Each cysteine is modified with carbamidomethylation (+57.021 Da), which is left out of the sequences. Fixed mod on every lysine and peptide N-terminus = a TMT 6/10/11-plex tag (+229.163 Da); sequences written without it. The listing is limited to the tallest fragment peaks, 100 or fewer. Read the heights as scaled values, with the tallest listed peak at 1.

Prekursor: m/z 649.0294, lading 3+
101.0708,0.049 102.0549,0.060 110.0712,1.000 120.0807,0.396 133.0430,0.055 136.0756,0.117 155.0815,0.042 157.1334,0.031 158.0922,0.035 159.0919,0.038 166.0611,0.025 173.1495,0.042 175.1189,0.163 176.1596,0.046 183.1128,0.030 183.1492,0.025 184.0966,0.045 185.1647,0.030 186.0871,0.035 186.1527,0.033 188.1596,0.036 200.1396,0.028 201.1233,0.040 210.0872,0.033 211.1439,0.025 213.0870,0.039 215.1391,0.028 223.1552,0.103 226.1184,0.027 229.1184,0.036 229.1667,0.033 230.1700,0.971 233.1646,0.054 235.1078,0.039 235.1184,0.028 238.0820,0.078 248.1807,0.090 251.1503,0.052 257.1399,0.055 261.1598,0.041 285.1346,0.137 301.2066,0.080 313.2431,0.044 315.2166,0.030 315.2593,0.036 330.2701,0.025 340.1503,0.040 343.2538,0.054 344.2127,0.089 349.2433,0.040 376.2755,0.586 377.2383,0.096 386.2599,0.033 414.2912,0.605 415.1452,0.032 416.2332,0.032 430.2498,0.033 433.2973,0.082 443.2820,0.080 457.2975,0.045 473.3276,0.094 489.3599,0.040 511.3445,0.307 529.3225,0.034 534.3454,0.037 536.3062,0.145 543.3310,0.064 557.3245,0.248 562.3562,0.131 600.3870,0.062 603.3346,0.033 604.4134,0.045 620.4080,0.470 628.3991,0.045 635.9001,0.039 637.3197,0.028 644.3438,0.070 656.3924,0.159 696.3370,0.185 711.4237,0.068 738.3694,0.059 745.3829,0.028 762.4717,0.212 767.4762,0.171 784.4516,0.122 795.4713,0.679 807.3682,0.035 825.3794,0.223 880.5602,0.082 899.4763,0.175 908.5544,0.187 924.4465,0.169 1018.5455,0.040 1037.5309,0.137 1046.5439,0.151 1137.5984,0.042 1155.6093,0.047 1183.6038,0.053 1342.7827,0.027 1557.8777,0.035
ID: ALPHFILVECCK [0.99]
PTMs: only the fixed ones
Calculated monoisotopic mass: 1944.0731 Da
Mass error: -3.5 ppm
Intensity explained: 58%
Backbone bonds with an ion: 10 of 11
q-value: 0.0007
Taxon: Homo sapiens
Explained peaks: immonium H at 110.0712, whole tag at 230.1700, b5 at 795.4713, b2 at 414.2912, y1 at 376.2755, immonium F at 120.0807, b3 at 511.3445, y4 at 825.3794, b6 at 908.5544, y3 at 696.3370, a5 at 767.4762, y5 at 924.4465, y2 at 536.3062, internal HF at 285.1346, y6 at 1037.5309, a6 at 880.5602, b1 at 301.2066, immonium E at 102.0549, internal HF-CO at 257.1399, immonium C(cam) at 133.0430, internal FI-CO at 233.1646, internal FI at 261.1598, internal VE-CO at 201.1233, internal VE at 229.1184, y4-H2O at 807.3682, internal PH at 235.1184, internal LP at 211.1439, internal LP-CO at 183.1492

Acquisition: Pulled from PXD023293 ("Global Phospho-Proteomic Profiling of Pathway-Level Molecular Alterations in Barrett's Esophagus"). Origin (species): Homo sapiens. Sample details: material: esophageal biopsy; multiplexed: Barrett's esophagus, paired adjacent normal and non-Barrett's control biopsies. For digestion, trypsin was used. The mass spectrometer used for acquisition was Q Exactive HF-X. Charge deconvolution was applied to those fragments whose charge was readable.